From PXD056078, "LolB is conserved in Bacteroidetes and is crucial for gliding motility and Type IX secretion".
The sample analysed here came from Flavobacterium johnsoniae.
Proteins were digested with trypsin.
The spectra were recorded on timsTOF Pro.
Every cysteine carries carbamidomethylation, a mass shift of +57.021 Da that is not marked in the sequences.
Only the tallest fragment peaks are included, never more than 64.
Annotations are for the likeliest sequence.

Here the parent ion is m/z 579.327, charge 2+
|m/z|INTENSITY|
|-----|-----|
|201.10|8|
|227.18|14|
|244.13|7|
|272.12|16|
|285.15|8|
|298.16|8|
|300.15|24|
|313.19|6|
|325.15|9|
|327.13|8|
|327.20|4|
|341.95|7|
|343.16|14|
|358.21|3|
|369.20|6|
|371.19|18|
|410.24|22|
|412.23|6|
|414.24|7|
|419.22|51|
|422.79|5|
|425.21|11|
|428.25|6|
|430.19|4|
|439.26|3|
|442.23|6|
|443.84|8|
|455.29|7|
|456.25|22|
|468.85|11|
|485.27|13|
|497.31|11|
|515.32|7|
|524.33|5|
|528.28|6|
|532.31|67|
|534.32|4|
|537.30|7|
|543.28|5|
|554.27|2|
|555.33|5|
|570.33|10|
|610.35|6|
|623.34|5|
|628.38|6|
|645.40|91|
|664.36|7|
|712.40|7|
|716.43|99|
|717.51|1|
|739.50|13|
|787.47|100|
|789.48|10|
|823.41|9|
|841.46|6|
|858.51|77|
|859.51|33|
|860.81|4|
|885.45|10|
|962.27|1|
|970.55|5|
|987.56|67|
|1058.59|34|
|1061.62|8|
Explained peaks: 419.22 -> y4 | 532.31 -> y5 +I | 645.40 -> y6 +L | 716.43 -> y7 +A | 787.47 -> y8 +A | 858.51 -> y9 +A | 987.56 -> y10 +E | 1058.59 -> y11 +A | 300.15 -> b3 +VAE | 371.19 -> b4 +A | 442.23 -> b5 +A | 841.46 -> y9-NH3 | 485.27 -> y10-H2O²⁺ | 414.24 -> a5 | 570.33 -> prec-H2O²⁺ | 227.18 -> internal LI | 272.12 -> internal AEA | 327.20 -> internal AAAL | 343.16 -> internal AEAA
Proposed peptides: {"VAEAAALINSAK": "99%"}
Modified residues: none; Formula: C50H88N14O17; Monoisotopic mass: 1156.6452 Da; Bond coverage: 8 of 11; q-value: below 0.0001; Observed mass: 1156.639 Da; Residues the ladder does not order: N9-K12